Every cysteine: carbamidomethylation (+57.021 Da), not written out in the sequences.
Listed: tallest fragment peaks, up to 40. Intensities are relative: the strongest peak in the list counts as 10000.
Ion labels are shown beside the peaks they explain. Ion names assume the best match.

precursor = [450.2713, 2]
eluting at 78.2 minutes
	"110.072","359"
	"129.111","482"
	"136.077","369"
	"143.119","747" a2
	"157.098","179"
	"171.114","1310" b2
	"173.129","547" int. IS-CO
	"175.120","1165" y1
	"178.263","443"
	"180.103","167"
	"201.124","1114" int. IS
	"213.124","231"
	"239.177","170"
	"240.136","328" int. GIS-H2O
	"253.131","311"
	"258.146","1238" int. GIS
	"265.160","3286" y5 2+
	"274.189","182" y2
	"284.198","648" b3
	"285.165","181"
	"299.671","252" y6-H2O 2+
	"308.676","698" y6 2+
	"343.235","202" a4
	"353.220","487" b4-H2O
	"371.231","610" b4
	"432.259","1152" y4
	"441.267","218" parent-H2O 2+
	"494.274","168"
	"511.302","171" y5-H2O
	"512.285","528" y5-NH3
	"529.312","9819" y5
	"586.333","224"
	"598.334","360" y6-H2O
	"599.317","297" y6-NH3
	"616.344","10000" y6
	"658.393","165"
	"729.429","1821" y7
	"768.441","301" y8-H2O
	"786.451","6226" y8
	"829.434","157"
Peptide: LGISPGTVR
Confidence in the match: 99%
Could also be: none in contention
Modifications: none; Mass error: +4.9 ppm; Share of listed intensity explained: 92%; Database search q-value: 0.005; Protein: O-succinylhomoserine sulfhydrylase (metZ, Q2KCU5); Position in protein: 362-370; Organism: Rhizobium etli; Measured neutral mass: 898.528 Da; Termini: one end was not made by the enzyme; Stretches of unproven order: G6-T7

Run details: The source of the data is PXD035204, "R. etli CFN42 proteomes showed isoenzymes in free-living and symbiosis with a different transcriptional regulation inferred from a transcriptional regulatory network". The sample under study is from Rhizobium etli CFN 42. Conditions of this sample: strain: CFN42; material: bacteroids from root nodules; setting: symbiosis with Phaseolus vulgaris; time: 18 days post-inoculation. Digest: trypsin. The instrument was LTQ, and the fragmentation method was HCD.